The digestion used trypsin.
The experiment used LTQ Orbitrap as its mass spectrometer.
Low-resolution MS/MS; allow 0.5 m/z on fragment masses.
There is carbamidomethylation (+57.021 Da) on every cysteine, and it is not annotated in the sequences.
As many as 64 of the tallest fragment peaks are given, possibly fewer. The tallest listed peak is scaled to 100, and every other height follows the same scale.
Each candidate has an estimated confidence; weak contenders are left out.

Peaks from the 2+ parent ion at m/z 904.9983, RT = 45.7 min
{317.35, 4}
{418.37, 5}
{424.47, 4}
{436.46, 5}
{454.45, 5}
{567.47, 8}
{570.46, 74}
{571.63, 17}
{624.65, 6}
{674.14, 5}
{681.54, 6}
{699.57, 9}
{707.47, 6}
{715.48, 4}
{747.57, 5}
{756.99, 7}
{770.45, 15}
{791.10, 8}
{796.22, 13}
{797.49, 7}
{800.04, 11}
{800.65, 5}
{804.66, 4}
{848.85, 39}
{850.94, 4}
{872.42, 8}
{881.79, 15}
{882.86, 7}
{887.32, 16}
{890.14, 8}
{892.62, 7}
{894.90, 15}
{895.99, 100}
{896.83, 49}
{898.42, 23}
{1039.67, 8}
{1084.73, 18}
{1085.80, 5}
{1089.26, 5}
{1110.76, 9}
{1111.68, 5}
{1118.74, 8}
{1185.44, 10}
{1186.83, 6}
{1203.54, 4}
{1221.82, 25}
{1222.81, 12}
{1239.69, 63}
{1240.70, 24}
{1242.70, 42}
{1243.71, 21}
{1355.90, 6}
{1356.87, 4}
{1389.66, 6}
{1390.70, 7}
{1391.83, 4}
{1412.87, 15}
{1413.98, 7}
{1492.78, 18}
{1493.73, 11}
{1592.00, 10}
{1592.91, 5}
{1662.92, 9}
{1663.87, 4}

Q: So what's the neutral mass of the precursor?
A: Mass (neutral) 1807.982 Da, computed as (m/z − 1.00728) × 2.

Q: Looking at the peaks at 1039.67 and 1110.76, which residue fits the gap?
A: The gap comes to 71.09. The residue that fits is alanine (A), residue mass 71.04.

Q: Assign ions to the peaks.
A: 317.35 (y3 +VAK); 570.46 (y6 +PGV); 699.57 (y7 +E); 770.45 (y8 +A); 898.42 (y9 +Q); 1084.73 (y10 +W); 1242.70 (y12 +GT); 1355.90 (y13 +L); 1412.87 (y14 +G); 800.04 (y16(2+) +SV); 848.85 (y17(2+) +P); 454.45 (b5); 567.47 (b6 +L); 1039.67 (b10); 1110.76 (b11 +A); 1239.69 (b12 +E); 1492.78 (b15 +PGV); 1592.00 (b16 +V); 1662.92 (b17 +A); 681.54 (y7-H2O); 791.10 (y16-H2O(2+)); 707.47 (b8-H2O); 895.99 (prec-H2O(2+)); 571.63 (y6 iso1); 1085.80 (y10 iso1); 1111.68 (b11 iso1); 1240.70 (b12 iso1); 1243.71 (y12 iso1); 1356.87 (y13 iso1); 1413.98 (y14 iso1); 1493.73 (b15 iso1); 1592.91 (b16 iso1); 1663.87 (b17 iso1)

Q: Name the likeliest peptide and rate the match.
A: IPSVGLGTWQAEPGVVAK
Estimated confidence: 0.99
Alternatives: none found

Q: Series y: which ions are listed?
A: y3, y6, y7, y8, y9, y10, y12, y13, y14, y16 and y17.

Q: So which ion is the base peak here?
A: At m/z 895.99: prec-H2O(2+), corresponding to the whole peptide after loss of water.